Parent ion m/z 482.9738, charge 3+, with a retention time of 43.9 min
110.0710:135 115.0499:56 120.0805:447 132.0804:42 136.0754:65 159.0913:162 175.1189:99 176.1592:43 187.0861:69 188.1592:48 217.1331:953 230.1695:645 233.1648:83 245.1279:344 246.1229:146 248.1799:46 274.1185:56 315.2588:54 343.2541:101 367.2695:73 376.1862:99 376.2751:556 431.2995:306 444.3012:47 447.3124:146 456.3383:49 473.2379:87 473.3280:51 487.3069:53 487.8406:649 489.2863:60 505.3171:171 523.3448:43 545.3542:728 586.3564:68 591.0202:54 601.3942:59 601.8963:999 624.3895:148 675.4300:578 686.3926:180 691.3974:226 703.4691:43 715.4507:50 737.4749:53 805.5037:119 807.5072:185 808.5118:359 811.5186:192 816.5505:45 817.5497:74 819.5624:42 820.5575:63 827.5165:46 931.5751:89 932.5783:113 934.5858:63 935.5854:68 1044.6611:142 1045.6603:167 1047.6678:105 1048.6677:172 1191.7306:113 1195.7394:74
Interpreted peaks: 376.2751 = y1 +K(+229.16), 367.2695 = y2++ +K(+229.16), 431.2995 = y3++ +Q, 487.8406 = y4++ +I, 545.3542 = y5++ +D, 601.8963 = y6++ +L, 675.4300 = y7++ +F, 245.1279 = b2 +PF, 473.2379 = b4 +LD, 217.1331 = a2, 376.1862 = internal FLD, 120.0805 = imm(F), 230.1695 = cleaved tag
Top candidate: PFLDIQK(+229.16)K(+229.16) [0.99]
Mods: a TMT 6/10/11-plex tag on K7 and a TMT 6/10/11-plex tag on K8
Molecular formula: C63[13C]8H117N13[15N]2O16
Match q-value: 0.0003
Source protein: NADH dehydrogenase [ubiquinone] iron-sulfur protein 5 (Ndufs5, Q99LY9)
Position in protein: 2-9
Organism: Mus musculus
Observed mass: 1445.900 Da
Residues the ladder does not order: none

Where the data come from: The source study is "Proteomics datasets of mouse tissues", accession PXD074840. Sample organism: Mus musculus. Recorded for this sample: strain: C57BL/6N; sex: male and female mixed in TMT set. Digestion of the proteins employed trypsin. Fragment spectra were generated by HCD and measured on Orbitrap Exploris 240.